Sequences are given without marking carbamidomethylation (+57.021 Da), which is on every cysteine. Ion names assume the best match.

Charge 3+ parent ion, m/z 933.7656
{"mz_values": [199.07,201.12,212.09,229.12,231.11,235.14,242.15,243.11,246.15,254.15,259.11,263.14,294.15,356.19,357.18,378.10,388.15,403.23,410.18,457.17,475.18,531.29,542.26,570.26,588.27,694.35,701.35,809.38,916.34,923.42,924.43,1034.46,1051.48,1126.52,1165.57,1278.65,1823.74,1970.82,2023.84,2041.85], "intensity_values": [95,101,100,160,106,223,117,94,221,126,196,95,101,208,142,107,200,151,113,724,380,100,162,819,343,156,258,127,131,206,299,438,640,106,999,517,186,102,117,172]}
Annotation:
246.15 y2
263.14 b2
410.18 b3
916.34 b7
1823.74 b15
1970.82 b16
2041.85 b17
229.12 y2-NH3
356.19 y3-H2O
357.18 y3-NH3
2023.84 b17-H2O
235.14 a2
Best hit: YVM(ox)DDFEGQTSDKYQFALASLQNL (good, 90%)
Modified residues: oxidation on M3; Formula: C124H183N29O43S; Calculated monoisotopic mass: 2798.2745 Da; Precursor error: +0.2 ppm; Matched intensity: 19%; Bond coverage: 7 of 23; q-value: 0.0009; Organism: Saccharomyces cerevisiae; Observed mass: 2798.275 Da

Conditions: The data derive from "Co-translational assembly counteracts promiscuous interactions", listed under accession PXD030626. Source species: Saccharomyces cerevisiae. The sample: material: affinity pull-down eluate. The protease here was trypsin. The measurements were made on Orbitrap Fusion Lumos. Where isotope peaks gave a fragment's charge, it was converted to its singly charged m/z.